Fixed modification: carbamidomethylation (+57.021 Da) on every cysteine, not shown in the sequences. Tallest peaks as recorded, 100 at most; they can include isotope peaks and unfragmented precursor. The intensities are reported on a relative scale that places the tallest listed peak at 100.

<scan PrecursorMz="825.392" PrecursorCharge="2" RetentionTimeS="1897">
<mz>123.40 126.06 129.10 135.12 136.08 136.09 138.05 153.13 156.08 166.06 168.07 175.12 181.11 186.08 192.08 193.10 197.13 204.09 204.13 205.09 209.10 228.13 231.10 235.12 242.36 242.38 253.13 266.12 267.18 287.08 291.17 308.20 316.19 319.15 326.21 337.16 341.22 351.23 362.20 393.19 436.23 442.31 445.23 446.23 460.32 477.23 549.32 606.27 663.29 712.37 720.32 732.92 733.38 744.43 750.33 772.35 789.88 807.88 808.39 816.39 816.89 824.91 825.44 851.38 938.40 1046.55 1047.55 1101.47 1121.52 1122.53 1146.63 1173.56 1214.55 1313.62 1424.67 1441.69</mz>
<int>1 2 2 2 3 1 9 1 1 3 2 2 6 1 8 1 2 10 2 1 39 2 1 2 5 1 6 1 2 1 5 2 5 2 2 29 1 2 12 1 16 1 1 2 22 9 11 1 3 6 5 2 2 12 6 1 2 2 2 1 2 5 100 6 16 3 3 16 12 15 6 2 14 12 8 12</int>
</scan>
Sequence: AHQVLYSTSGEN(+0.98)ASGK (secure)
Intensity explained: 48%
Source protein: Myoferlin (MYOF, Q9NZM1)
Protein positions: 793-808
Species: Homo sapiens
Observed mass: 1648.769 Da
Peaks accounted for:
* 129.10 = y1-H2O
* 136.08 = imm. Y
* 181.11 = a2
* 204.13 = y2
* 209.10 = b2
* 228.13 = int QV
* 266.12 = int HQ
* 291.17 = y3
* 319.15 = b3-H2O
* 337.16 = b3
* 341.22 = int QVL
* 362.20 = y4
* 436.23 = b4
* 477.23 = y5
* 549.32 = b5
* 606.27 = y6
* 663.29 = y7
* 712.37 = b6
* 750.33 = y8
* 789.88 = y15²⁺
* 816.39 = parent-H2O²⁺
* 816.89 = parent-NH3²⁺
* 851.38 = y9
* 938.40 = y10
* 1101.47 = y11
* 1173.56 = b11
* 1214.55 = y12
* 1313.62 = y13
* 1424.67 = y14-NH3
* 1441.69 = y14

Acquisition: Sample species: Homo sapiens. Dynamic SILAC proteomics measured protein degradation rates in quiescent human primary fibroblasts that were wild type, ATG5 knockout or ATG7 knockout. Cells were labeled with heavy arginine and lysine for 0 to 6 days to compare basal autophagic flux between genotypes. Sample details: strain: HCA2-hTert; material: primary fibroblasts; genotype: ATG7 knockout; treatment: heavy SILAC labeling (13C6 Arg, 13C6 Lys); time: 2 days of labeling; medium: SILAC MEM with 15% dialyzed FBS; setting: confluent quiescent culture. MS2 fragmentation method: HCD.